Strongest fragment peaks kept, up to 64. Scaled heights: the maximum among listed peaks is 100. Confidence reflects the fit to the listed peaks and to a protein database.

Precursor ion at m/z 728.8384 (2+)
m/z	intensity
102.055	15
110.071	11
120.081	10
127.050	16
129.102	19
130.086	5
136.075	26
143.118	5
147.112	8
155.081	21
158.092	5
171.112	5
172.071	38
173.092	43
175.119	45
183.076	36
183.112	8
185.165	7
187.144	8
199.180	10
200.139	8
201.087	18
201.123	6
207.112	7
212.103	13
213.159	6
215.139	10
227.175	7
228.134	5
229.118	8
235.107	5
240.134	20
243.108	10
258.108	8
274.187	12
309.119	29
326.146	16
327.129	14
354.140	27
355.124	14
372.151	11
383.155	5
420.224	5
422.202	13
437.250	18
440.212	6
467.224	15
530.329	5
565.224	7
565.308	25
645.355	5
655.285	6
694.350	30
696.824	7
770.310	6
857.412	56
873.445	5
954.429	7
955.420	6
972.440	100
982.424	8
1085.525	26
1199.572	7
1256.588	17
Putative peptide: EAGNIDYEQYVR
Probability correct: 0.99
Not ruled out: nothing close
Mods: none | Error: -0.5 ppm | Intensity explained: 66% | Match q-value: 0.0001 | From protein: Metal dependent phosphohydrolase (Cthe_1285, A3DEY8) | Residues: 139-150 | Order not shown by the fragments: E1-A2
Labelled peaks:
102.06: a1
136.08: immonium Y
158.09: y1-NH3
172.07: int. GN
173.09: a2
175.12: y1
183.08: b2-H2O
200.14: int. NI-CO
201.09: b2
201.12: int. ID-CO
228.13: int. NI
229.12: int. ID
243.11: int. AGN
258.11: b3
274.19: y2
354.14: b4-H2O
355.12: b4-NH3
372.15: b4
420.22: y3-NH3
437.25: y3
467.22: b5-H2O
565.31: y4
694.35: y5
857.41: y6
954.43: y7-H2O
955.42: y7-NH3
972.44: y7
1085.53: y8
1199.57: y9
1256.59: y10

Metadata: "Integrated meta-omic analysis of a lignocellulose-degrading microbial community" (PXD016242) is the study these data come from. Conditions of this sample: organism: SEM1b microbial consortium (Ruminiclostridium thermocellum, Coprothermobacter proteolyticus, Methanothermobacter thermautotrophicus and others); material: cells from culture; medium: spruce cellulose medium; time: 18 h. Proteolytic enzyme: trypsin. MS/MS on Q Exactive, fragmentation by HCD.